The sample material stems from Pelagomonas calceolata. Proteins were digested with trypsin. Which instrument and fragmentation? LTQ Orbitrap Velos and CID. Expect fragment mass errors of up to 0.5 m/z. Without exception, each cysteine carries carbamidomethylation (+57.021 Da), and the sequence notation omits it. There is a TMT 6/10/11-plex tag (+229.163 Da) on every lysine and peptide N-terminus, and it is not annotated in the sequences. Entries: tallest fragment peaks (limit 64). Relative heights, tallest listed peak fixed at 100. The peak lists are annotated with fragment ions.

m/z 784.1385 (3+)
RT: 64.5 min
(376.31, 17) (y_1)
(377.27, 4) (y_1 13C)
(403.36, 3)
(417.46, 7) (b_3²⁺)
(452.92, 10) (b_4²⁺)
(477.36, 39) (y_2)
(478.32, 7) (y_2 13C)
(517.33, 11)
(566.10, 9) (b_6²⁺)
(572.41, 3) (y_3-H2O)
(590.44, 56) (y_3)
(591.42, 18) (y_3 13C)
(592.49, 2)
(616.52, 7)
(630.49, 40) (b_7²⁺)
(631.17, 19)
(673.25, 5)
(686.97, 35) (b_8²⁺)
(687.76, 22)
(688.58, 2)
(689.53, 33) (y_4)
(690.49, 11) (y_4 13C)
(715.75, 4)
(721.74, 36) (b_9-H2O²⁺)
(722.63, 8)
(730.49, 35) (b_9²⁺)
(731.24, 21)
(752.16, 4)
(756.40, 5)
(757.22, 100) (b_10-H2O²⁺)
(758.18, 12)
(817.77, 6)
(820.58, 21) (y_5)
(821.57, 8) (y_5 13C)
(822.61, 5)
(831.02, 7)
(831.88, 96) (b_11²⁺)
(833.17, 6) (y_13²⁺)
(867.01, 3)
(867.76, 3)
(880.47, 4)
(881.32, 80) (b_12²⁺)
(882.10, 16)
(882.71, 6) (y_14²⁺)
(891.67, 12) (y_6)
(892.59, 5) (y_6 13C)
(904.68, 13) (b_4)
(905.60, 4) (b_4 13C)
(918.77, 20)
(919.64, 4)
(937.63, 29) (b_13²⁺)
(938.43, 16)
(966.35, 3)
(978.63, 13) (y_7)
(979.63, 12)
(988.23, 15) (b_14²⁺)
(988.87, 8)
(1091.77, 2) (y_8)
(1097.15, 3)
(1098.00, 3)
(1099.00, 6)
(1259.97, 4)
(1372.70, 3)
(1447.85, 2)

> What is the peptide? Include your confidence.
KVFAPEEISAMVLTK
Assignment confidence: 99%

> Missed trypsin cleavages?
The missed-cleavage count is 1, with no cut after K1.

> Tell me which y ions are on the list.
y1, y2, y3, y4, y5, y6, y7, y8, y13 and y14.